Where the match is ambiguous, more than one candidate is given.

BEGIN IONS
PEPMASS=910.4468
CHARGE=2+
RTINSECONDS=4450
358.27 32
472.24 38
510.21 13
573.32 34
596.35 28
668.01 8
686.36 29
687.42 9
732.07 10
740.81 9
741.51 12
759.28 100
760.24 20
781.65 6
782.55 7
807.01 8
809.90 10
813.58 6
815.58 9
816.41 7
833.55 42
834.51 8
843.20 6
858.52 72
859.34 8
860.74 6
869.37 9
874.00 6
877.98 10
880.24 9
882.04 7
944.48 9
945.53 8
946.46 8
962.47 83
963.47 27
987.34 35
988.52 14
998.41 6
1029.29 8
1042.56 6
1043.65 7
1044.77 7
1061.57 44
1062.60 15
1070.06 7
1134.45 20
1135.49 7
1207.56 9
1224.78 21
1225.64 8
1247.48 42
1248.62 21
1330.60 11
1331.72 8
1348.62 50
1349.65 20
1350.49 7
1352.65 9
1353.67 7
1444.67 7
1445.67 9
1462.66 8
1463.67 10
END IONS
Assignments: y3 +PNK at 358.27, y4 +N at 472.24, y5 +T at 573.32, y6 +L at 686.36, y7 +F at 833.55, y8 +E at 962.47, y9 +V at 1061.57, y10 +Y at 1224.78, y11 +Q at 1352.65, y12²⁺ +Q at 740.81, b5 at 596.35, b6 +Y at 759.28, b7 +V at 858.52, b8 +E at 987.34, b9 +F at 1134.45, b10 +L at 1247.48, b11 +T at 1348.62, b12 +N at 1462.66, y8-H2O at 944.48, y9-H2O at 1043.65, y10-NH3 at 1207.56, y11-H2O²⁺ at 668.01, y12-NH3 at 1463.67, b11-H2O at 1330.60, b12-H2O at 1444.67, b12-NH3 at 1445.67, y6+i at 687.42, b6+i at 760.24, y7+i at 834.51, b7+i at 859.34, y8+i at 963.47, b8+i at 988.52, y9+i at 1062.60, b9+i at 1135.49, y10+i at 1225.64, b10+i at 1248.62, b11+i at 1349.65, y11+i at 1353.67
Best match: (pyro)-QEVQQYVEFLTNPNK (confident)
Mods: cyclisation to pyroglutamate on the N-terminus; Monoisotopic mass: 1818.8788 Da; Mass error: +0.1 ppm; Bonds covered: 10 of 14; Stretches of unproven order: Q1-V3, P13-K15

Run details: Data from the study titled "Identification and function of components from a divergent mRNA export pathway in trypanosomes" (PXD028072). The biological source of the sample is Trypanosoma cruzi Dm28c. Digestion was done with trypsin. The instrument was LTQ Orbitrap XL ETD. Expect fragment mass errors of up to 0.5 m/z.